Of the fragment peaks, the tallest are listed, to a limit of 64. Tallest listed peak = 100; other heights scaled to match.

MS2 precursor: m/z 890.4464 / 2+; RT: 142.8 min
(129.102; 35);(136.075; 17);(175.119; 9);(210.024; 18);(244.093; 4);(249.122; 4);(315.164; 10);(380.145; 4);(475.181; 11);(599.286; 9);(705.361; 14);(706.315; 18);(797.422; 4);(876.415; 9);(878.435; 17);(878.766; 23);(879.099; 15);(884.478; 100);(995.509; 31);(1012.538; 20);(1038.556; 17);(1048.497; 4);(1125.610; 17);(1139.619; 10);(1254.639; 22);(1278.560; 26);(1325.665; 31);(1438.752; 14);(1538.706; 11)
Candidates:
* KLFIDDTAGISPSEMR [very likely]
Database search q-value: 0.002
Taxon: Pseudomonas putida
Marked peaks: {"175.119": "y1", "706.315": "y6", "876.415": "y8", "1048.497": "y10", "1278.560": "y12", "1538.706": "y14"}
Apparently also in the isolation window: GEGVLADTGALVVETGHR [z=2] - b3 244.093, y5 599.286, y7 797.422, y12 1254.639, y13 1325.665, y14 1438.752

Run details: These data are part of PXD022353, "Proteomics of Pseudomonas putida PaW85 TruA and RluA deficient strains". The sample was obtained from Pseudomonas putida KT2440. The sample: strain: PaW85 (KT2440 isogenic); material: whole cells; genotype: rluA deletion; medium: M9 glucose + casamino acids; time: mid-log phase. The digestion used trypsin. Acquisition was done on LTQ Orbitrap XL.